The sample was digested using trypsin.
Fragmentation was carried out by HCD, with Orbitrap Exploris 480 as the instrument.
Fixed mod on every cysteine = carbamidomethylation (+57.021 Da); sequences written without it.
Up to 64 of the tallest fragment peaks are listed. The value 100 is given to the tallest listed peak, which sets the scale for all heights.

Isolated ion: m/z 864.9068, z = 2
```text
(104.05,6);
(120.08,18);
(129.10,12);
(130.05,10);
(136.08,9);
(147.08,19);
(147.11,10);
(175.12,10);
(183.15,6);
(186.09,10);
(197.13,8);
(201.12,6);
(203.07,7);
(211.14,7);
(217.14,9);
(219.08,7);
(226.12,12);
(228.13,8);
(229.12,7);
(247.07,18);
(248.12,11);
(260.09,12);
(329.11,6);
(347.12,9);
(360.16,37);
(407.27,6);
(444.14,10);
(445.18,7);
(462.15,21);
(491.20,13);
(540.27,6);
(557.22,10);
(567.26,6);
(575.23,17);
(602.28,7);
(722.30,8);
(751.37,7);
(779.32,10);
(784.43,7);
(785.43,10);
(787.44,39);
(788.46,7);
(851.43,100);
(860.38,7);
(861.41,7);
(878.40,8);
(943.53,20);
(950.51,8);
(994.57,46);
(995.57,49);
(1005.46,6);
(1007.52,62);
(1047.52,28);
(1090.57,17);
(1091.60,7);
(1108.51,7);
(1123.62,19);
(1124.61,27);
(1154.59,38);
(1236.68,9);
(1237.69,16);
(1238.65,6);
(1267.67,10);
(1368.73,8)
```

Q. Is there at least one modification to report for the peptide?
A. Yes, it carries oxidation on M11.

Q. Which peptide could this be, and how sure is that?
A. DSSGDLFGVPM(ox)EAFLK, confident, 98%

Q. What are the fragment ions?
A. {"M immonium": 104.05, "F immonium": 120.08, "y(1)-H2O": 129.10, "y(1)": 147.11, "b(2)": 203.07, "SGD internal": 260.09, "b(4)-H2O": 329.11, "b(4)": 347.12, "y(3)": 407.27, "b(5)-H2O": 444.14, "PM(ox)EA internal": 445.18, "b(5)": 462.15, "b(6)-H2O": 557.22, "b(6)": 575.23, "b(7)": 722.30, "b(8)": 779.32, "y(7)-CH4SO": 787.44, "y(7)": 851.43, "b(9)-H2O": 860.38, "b(9)": 878.40, "y(9)-CH4SO": 943.53, "y(8)": 950.51, "y(9)": 1007.52, "y(10)": 1154.59, "y(11)": 1267.67}